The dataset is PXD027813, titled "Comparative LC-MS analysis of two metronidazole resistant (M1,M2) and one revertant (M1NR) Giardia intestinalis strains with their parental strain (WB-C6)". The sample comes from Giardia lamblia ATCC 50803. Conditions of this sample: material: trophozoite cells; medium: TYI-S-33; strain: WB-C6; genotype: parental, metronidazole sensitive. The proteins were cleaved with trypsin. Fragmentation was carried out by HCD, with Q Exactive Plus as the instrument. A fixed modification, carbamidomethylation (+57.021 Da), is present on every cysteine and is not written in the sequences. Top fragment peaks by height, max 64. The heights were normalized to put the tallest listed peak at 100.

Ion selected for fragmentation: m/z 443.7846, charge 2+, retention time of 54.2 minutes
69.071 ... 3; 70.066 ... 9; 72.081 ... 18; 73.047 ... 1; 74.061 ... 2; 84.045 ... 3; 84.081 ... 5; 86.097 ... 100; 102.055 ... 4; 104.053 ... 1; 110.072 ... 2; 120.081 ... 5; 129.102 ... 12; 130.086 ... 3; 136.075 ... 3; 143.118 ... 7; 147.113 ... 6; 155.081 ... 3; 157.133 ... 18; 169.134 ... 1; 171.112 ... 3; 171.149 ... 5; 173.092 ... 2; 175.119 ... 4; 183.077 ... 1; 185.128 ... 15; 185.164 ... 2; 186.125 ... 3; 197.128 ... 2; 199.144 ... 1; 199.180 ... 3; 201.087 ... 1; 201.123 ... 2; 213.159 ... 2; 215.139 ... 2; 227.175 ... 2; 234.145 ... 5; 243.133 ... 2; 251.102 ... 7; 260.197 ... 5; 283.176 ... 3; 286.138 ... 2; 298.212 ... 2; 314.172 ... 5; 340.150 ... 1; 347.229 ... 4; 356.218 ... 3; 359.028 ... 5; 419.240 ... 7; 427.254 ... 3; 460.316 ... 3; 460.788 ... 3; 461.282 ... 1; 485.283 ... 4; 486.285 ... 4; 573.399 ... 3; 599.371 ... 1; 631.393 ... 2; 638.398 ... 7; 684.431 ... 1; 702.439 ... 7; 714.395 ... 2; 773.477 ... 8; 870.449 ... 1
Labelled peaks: Imm-E-H2O = 84.045; Imm-K-NH3 = 84.081; Imm-L/I = 86.097; Imm-E = 102.055; y1-H2O = 129.102; y1-NH3 = 130.086; y1 = 147.113; a2 = 157.133; int. AE-CO = 173.092; int. AE-H2O = 183.077; b2 = 185.128; int. IL-CO = 199.180; int. AE = 201.087; int. LS = 201.123; int. EI-CO = 215.139; int. IL = 227.175; y2 = 234.145; int. EI = 243.133; b3 = 314.172; y3 = 347.229; int. EIL = 356.218; b4 = 427.254; y4 = 460.316; y5 = 573.399; y6-H2O = 684.431; y6 = 702.439; y7 = 773.477
Likeliest peptide: IAEILLSK
Posterior probability: 0.99
Other contenders: none found
Modifications: none | Molecular formula: C41H75N9O12 | Calculated mass: 885.5535 Da | Matched intensity: 62% | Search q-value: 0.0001 | From protein: Ankyrin repeat protein 1 (GL50803_0014434, A8B918) | Neutral mass: 885.555 Da | Residues the ladder does not order: none